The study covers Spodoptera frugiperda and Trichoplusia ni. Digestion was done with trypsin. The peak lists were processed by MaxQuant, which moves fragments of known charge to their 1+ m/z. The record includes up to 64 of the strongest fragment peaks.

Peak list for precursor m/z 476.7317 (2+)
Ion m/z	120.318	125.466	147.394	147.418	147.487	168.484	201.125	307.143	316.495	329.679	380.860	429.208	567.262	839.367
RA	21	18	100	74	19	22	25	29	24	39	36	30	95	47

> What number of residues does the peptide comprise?
8 amino acid residues.

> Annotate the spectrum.
mz,ion
307.143,y2+
567.262,y4+
839.367,y7+
201.125,b2+

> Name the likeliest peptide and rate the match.
* ISNAPYC[Carbamidomethyl]K 98%

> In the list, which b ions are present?
b2.